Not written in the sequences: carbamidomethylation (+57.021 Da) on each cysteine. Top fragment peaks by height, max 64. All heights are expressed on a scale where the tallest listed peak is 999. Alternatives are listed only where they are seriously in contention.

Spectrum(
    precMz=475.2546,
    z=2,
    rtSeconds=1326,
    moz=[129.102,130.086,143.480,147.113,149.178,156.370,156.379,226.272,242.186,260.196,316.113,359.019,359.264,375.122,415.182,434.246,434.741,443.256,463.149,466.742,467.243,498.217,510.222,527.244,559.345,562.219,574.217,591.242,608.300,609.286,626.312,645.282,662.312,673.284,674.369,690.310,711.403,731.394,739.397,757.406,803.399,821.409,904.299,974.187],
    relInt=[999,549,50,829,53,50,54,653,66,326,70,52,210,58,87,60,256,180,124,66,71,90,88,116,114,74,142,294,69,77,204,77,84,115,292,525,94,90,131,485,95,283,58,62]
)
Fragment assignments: 129.102 y1-H2O, 130.086 y1-NH3, 147.113 y1, 242.186 y2-H2O, 260.196 y2, 316.113 internal DAE, 359.264 y3, 415.182 internal DAEV, 443.256 precursor-CH4SO²⁺, 463.149 internal M[Oxidation]DAE, 466.742 precursor-NH3²⁺, 467.243 precursor-NH3²⁺ M+1, 527.244 b5-CH4SO, 559.345 y5, 574.217 b5-NH3, 591.242 b5, 626.312 b6-CH4SO, 662.312 a6, 673.284 b6-NH3, 674.369 y6, 690.310 b6, 739.397 b7-CH4SO, 757.406 y7-CH4SO, 803.399 b7, 821.409 y7
Peptide matches:
#1 KM[Oxidation]DAEVLK [secure]
Mods: oxidation on M2
Chemical formula: C40H72N10O14S
Calculated monoisotopic mass: 948.4950 Da
Error: -0.4 ppm
Matched intensity: 76%
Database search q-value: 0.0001
Protein's organism: Chlamydomonas reinhardtii

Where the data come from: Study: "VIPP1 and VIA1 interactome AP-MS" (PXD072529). The study's record names Synechocystis sp. PCC 6803 and Chlamydomonas reinhardtii. Sample conditions: extract: co-immunoprecipitation eluate, in-gel trypsin digest. Protease for the digest: trypsin. Fragmentation was carried out by HCD.